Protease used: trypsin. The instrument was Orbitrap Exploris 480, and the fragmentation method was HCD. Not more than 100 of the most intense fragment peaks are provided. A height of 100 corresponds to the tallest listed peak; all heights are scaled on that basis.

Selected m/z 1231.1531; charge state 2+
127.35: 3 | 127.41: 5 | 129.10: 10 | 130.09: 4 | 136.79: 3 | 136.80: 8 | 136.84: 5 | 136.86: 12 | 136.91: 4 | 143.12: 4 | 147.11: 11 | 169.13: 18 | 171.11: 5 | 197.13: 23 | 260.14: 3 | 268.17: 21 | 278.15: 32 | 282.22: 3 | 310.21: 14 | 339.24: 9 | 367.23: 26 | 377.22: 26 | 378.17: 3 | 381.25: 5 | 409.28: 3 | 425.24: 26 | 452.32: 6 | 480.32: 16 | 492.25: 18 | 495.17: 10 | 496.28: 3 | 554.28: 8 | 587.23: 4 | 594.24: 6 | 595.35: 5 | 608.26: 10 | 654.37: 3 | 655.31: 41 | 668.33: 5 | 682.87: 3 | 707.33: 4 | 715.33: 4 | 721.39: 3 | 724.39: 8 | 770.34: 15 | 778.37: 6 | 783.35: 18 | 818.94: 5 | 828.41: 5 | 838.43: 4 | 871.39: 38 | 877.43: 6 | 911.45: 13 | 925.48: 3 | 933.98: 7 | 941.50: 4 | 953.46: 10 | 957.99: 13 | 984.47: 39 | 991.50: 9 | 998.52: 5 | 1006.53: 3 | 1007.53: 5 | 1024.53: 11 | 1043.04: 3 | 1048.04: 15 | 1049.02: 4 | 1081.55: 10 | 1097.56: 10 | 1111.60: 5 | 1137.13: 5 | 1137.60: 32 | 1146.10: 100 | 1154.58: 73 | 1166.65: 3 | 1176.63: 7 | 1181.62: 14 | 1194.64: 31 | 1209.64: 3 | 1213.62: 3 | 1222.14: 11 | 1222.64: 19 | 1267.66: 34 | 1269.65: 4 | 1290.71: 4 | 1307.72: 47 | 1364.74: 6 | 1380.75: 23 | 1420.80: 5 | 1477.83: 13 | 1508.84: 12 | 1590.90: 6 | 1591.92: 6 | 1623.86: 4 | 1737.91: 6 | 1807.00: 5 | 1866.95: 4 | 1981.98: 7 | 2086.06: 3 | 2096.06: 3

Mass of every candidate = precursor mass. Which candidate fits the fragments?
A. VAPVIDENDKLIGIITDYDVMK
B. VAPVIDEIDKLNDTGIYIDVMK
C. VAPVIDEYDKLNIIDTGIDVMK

A, i.e. VAPVIDENDKLIGIITDYDVMK. Matched b and y ions: 40 for A, 23 for B and 20 for C.

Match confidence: very high, 99%
Peaks accounted for:
y1-H2O	129.10
y1-NH3	130.09
a2	143.12
y1	147.11
internal PV-CO	169.13
b2	171.11
internal PV	197.13
y2-H2O	260.14
b3	268.17
y2	278.15
internal PVI	310.21
a4	339.24
b4	367.23
y3	377.22
internal YDV	378.17
internal APVI	381.25
internal PVID	425.24
a5	452.32
b5	480.32
y4	492.25
internal TDYD	495.17
internal PVIDE	554.28
b6	595.35
b12 2+	654.37
y5	655.31
internal PVIDEN	668.33
b13 2+	682.87
b7	724.39
y6	770.34
b8	838.43
y7	871.39
y16 2+	933.98
b9	953.46
y8	984.47
y17 2+	991.50
b19 2+	1043.04
y18 2+	1048.04
b10	1081.55
y9	1097.56
y20 2+	1146.10
y10	1154.58
a11	1166.65
b11-H2O	1176.63
y21 2+	1181.62
b11	1194.64
p-H2O 2+	1222.14
p-NH3 2+	1222.64
y11	1267.66
b12	1307.72
b13	1364.74
y12	1380.75
b14	1477.83
y13	1508.84
b15	1590.90
y14	1623.86
y15	1737.91
b17	1807.00
y16	1866.95
y17	1981.98